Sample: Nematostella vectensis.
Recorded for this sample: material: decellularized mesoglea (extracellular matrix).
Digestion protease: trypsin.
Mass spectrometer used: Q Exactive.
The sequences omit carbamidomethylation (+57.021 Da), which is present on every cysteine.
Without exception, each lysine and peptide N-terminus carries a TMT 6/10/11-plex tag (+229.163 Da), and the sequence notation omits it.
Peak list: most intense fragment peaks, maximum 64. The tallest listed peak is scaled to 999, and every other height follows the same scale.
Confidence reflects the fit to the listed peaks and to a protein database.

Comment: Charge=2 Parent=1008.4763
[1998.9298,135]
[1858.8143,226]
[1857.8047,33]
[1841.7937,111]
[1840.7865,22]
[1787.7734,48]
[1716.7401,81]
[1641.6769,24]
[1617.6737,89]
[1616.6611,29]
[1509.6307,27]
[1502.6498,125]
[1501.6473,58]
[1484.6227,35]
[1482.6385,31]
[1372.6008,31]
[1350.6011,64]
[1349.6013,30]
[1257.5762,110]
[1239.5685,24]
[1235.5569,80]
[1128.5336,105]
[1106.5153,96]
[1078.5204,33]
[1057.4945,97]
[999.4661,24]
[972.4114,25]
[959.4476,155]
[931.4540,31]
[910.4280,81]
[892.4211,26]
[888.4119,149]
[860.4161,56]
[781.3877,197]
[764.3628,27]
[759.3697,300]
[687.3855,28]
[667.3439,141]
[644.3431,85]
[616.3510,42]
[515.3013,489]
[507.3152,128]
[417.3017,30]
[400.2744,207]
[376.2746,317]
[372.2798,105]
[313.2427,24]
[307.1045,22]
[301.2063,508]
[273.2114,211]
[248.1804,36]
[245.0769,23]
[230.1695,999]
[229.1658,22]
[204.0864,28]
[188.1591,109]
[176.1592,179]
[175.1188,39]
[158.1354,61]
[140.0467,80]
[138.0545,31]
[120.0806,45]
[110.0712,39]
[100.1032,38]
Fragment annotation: 376.2746: y1 +K | 507.3152: y2 +M | 667.3439: y3 +C | 781.3877: y4 +N | 910.4280: y5 +E | 1057.4945: y6 +F | 1128.5336: y7 +A | 1257.5762: y8 +E | 1372.6008: y9 +D | 1501.6473: y10 +E | 1616.6611: y11 +D | 301.2063: b1 +A | 400.2744: b2 +V | 515.3013: b3 +D | 644.3431: b4 +E | 759.3697: b5 +D | 888.4119: b6 +E | 959.4476: b7 +A | 1106.5153: b8 +F | 1235.5569: b9 +E | 1349.6013: b10 +N | 1509.6307: b11 +C | 764.3628: y4-NH3 | 892.4211: y5-H2O | 1239.5685: y8-H2O | 1484.6227: y10-NH3 | 273.2114: a1 | 372.2798: a2 | 616.3510: a4 | 860.4161: a6 | 931.4540: a7 | 1078.5204: a8 | 999.4661: parent-H2O²⁺ | 245.0769: DE internal | 120.0806: F immonium | 230.1695: cleaved tag
Potential peptides:
1. AVDEDEAFENCMK: very high, 99%
Molecular formula: C79[13C]8H136N18[15N]2O30S2 | Observed mass: 2014.938 Da